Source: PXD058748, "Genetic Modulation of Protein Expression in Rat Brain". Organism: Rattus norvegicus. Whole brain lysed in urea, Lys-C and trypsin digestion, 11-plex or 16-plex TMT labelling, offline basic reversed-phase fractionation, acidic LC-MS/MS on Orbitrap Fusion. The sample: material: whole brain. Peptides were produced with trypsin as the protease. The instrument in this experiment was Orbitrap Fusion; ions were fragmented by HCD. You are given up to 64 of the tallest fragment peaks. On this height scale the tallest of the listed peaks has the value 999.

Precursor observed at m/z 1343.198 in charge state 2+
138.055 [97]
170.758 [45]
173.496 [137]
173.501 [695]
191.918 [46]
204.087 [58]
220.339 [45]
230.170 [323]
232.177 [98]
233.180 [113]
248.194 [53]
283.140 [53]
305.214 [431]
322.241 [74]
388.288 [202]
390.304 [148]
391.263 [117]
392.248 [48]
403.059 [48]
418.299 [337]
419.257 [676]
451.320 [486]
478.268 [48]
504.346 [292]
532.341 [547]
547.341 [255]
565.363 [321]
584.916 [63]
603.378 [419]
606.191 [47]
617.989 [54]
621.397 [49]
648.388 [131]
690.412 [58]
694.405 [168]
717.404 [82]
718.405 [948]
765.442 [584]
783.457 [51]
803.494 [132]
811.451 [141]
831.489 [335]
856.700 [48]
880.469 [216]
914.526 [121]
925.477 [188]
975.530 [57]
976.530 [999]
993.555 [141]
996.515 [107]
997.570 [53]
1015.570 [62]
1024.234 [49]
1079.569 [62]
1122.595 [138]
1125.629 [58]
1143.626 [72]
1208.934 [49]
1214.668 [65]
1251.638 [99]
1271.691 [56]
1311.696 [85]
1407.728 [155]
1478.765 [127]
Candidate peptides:
1. (tmtpro)-NIADLM(ox)TQAGVEELDAENK(tmtpro) - 99%
PTMs: a TMTpro tag on the N-terminus, oxidation on M6 and a TMTpro tag on K19 | Formula: C101[13C]14H191N25[15N]4O41S | Explained intensity: 65% | Cleavages seen: 16 of 18 | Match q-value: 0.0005 | Source protein: Heat shock factor-binding protein 1 (Hsbp1, Q8K3X8) | Position in protein: 51-69 | Protein's organism: Rattus norvegicus
Identified fragments:
whole tag	305.214
a1	391.263
b1	419.257
y1	451.320
a2	504.346
b2	532.341
y2	565.363
b3	603.378
a4	690.412
y3	694.405
b4	718.405
y4	765.442
a5	803.494
b5	831.489
y5	880.469
b6-CH4SO	914.526
y6-NH3	976.530
y6	993.555
b7-CH4SO	1015.570
b7	1079.569
y7	1122.595
b8-CH4SO	1143.626
b9-CH4SO	1214.668
y8	1251.638
b10-CH4SO	1271.691
y10	1407.728
y11	1478.765